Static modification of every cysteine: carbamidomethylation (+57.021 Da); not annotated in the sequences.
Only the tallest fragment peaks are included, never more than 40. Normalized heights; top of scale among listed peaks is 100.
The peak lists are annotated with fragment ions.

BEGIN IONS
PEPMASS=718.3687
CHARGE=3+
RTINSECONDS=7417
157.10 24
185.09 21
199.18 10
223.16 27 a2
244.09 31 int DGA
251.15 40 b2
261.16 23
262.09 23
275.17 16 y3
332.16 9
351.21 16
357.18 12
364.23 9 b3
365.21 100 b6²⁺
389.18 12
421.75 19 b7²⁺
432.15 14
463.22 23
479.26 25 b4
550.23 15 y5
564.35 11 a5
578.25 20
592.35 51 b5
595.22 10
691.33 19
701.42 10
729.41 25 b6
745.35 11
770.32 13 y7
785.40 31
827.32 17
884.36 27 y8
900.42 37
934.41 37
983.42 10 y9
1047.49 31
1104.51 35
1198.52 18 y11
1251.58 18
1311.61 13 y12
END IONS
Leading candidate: HLIDLHIINTVNGYCDGAK
ID confidence: almost certain
Lower-ranked matches: none
Elemental formula: C94H149N27O29S
Calculated mass: 2152.0735 Da
Share of listed intensity explained: 49%
Backbone bonds with an ion: 12 of 18
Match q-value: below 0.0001
Protein's organism: Caenorhabditis elegans
Neutral mass: 2152.084 Da
Residues the ladder does not order: H1-L2, N9-T10, G13-Y14, C15-D16, G17-K19

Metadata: The study's record names Caenorhabditis elegans and Homo sapiens. Digestion of the proteins employed trypsin. Acquired on Q Exactive HF with HCD.